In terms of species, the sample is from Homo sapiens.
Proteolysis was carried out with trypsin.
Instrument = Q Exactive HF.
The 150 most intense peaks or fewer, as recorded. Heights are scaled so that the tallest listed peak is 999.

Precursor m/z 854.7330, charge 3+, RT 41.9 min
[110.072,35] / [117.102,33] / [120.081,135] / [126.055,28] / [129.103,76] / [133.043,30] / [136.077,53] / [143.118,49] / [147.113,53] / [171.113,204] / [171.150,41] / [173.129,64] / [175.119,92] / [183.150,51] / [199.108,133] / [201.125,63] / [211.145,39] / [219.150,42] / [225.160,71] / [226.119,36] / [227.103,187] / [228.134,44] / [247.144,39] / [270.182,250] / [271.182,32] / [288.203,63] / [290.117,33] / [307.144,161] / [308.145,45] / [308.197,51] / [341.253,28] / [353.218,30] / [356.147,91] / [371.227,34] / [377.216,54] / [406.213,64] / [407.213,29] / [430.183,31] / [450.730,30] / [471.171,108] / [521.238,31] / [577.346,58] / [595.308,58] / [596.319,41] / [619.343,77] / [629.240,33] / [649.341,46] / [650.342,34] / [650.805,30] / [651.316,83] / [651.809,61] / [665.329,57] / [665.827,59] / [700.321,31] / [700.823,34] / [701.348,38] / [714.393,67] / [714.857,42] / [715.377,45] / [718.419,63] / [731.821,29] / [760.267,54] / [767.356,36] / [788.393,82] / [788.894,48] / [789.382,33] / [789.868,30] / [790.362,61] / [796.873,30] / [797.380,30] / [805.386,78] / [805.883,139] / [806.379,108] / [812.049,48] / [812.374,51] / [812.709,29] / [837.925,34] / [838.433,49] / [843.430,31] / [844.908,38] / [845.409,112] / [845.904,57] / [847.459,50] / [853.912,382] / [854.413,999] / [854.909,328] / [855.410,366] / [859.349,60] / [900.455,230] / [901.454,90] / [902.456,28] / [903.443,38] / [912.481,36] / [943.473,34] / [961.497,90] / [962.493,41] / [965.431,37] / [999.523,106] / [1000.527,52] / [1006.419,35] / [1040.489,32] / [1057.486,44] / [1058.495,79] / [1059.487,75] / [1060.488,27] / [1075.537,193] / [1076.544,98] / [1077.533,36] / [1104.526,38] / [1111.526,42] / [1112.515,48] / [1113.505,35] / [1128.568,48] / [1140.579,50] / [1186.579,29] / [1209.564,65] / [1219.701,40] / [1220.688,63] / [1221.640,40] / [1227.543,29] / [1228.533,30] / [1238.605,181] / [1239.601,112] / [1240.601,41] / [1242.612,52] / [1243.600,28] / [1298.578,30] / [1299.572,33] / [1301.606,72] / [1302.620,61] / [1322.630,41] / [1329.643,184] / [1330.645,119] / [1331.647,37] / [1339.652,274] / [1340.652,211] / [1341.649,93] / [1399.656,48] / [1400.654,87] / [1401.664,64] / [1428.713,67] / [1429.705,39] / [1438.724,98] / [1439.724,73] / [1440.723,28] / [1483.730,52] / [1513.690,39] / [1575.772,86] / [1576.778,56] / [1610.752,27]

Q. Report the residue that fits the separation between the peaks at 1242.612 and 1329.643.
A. Gap 87.031: serine (S), residue mass 87.032.

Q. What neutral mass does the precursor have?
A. Take the m/z, subtract 1.00728, multiply what remains by 3, and you get 2561.177 Da.

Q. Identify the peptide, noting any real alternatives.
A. GAPEEDSAMVFVSNEVGEHSITTR - very high, 99%

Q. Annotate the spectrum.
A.
m/z 175.119: y1
m/z 377.216: y3
m/z 714.393: y6
m/z 843.430: y7
m/z 900.455: y8
m/z 450.730: y8(2+)
m/z 999.523: y9
m/z 1128.568: y10
m/z 1242.612: y11
m/z 1329.643: y12
m/z 665.329: y12(2+)
m/z 1428.713: y13
m/z 714.857: y13(2+)
m/z 1575.772: y14
m/z 788.393: y14(2+)
m/z 837.925: y15(2+)
m/z 903.443: y16(2+)
m/z 1104.526: y20(2+)
m/z 812.049: y22(3+)
m/z 226.119: b3
m/z 290.117: int(SAM)
m/z 356.147: int(PEE)
m/z 471.171: int(PEED)
m/z 629.240: int(PEEDSA)
m/z 110.072: imm(H)
m/z 120.081: imm(F)
m/z 665.827: y12(2+) iso1
m/z 788.894: y14(2+) iso1
m/z 838.433: y15(2+) iso1
m/z 901.454: y8 iso1
m/z 902.456: y8 iso2
m/z 1000.527: y9 iso1
m/z 1330.645: y12 iso1
m/z 1331.647: y12 iso2
m/z 1429.705: y13 iso1
m/z 1576.778: y14 iso1
Probably co-isolated: VAVVTYNNEVTTEIR (2+), giving b2 171.113, b3 270.182, y2 288.203, y5 619.343, y7 847.459, y8 961.497, y9 1075.537, y10 1238.605, y11 1339.652, y12 1438.724